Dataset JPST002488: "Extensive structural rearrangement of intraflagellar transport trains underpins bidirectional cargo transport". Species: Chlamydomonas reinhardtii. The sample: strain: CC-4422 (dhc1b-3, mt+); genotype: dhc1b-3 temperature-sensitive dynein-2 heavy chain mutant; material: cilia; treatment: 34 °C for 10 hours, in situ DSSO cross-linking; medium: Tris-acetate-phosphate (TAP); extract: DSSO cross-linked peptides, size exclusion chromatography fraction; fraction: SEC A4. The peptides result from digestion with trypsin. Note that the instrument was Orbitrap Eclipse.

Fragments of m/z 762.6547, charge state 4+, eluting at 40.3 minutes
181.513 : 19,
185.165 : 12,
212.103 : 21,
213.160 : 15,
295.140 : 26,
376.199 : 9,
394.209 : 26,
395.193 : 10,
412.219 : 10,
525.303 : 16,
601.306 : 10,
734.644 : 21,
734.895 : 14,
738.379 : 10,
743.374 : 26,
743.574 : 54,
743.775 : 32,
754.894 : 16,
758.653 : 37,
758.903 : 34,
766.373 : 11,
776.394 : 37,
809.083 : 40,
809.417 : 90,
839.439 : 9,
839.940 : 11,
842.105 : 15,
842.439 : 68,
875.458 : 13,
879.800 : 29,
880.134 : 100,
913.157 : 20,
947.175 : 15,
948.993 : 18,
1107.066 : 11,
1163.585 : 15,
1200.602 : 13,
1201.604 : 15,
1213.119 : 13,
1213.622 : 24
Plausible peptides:
1) NPTVLVVNDTVFAHGGLLPTHVEYGIER [60%]
Precursor neutral mass: 3046.590 Da
Ions assigned: y6 766.373 | y10 1200.602 | y15++ 839.439 | b2 +NP 212.103 | b4 +TV 412.219 | b5 +L 525.303 | b3-H2O 295.140 | b4-H2O 394.209 | b4-NH3 395.193 | y15++ isotope 839.940 | y10 isotope 1201.604